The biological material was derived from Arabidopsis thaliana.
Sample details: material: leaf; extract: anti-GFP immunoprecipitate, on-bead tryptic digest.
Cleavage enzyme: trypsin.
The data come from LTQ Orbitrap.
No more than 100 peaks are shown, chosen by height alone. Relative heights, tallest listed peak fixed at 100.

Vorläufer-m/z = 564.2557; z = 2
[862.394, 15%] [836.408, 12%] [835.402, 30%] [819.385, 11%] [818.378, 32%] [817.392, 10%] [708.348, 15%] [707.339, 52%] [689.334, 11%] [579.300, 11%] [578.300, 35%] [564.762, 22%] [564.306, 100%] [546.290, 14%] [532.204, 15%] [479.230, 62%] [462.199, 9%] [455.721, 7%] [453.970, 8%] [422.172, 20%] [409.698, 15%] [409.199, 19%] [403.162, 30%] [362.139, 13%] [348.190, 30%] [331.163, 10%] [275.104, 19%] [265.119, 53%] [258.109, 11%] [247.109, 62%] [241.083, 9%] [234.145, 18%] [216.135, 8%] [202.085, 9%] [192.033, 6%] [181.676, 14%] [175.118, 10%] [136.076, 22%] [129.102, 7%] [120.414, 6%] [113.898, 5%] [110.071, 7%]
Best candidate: EYQEVMNSK
Confidence in the match: firm
Mods: none | Monoisotopic mass: 1126.4965 Da | Matched intensity: 63% | Cleavages seen: 6 of 8 | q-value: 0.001 | Precursor neutral mass: 1126.497 Da | Order not fixed by the main ion series: E1-Y2, S8-K9
Peak assignments: y2 at 234.145, y3 at 348.190, y4 at 479.230, y5 at 578.300, y6 at 707.339, y7 at 835.402, y1-18 at 129.102, y2-18 at 216.135, y3-17 at 331.163, y4-17 at 462.199, y6-18 at 689.334, y7-18 at 817.392, y7-17 at 818.378, y7-18(2+) at 409.199, b2-18 at 275.104, b3-18 at 403.162, b4-18 at 532.204, a2 at 265.119, int QE at 258.109, Y immonium at 136.076, y7-18(2+) 13C at 409.698, y5 13C at 579.300, y6 13C at 708.348, y7-17 13C at 819.385, y7 13C at 836.408